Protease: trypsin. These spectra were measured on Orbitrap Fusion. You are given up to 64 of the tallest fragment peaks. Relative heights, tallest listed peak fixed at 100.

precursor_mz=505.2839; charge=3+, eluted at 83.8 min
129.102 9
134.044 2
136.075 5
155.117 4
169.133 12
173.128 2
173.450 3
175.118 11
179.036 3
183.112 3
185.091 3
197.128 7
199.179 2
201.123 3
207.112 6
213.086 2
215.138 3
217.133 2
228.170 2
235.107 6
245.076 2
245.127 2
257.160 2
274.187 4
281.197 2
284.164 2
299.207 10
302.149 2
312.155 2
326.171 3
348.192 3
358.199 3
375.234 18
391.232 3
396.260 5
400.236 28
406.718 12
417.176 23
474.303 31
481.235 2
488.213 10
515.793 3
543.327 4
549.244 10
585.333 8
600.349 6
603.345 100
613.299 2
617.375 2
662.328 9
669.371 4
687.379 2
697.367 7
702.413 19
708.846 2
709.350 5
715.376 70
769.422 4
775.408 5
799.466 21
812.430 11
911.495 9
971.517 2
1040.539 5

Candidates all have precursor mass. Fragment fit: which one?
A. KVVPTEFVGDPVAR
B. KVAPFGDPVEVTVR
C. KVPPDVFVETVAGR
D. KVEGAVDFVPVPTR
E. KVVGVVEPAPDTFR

Option B: KVAPFGDPVEVTVR.

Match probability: 0.99
Ion assignments:
603.345,y(5)
715.376,b(7)
474.303,y(4)
400.236,y(7)²⁺
417.176,internal PFGD
799.466,y(7)
702.413,y(6)
375.234,y(3)
169.133,internal PV-CO
406.718,b(8)²⁺
812.430,b(8)
175.118,y(1)
299.207,b(3)
911.495,b(9)
585.333,y(5)-H2O
697.367,b(7)-H2O
197.128,internal PV
600.349,b(6)
1040.539,b(10)
396.260,b(4)
274.187,y(2)
543.327,b(5)
326.171,internal PVE
391.232,y(7)-H2O²⁺
183.112,internal VT-H2O
201.123,internal VT
185.091,internal DP-CO
312.155,internal DPV
971.517,y(9)
217.133,internal PF-CO
245.127,internal PF
302.149,internal PFG
613.299,internal PFGDPV
687.379,a(7)
173.128,internal VT-CO
228.170,b(2)
213.086,internal DP
281.197,b(3)-H2O
257.160,y(2)-NH3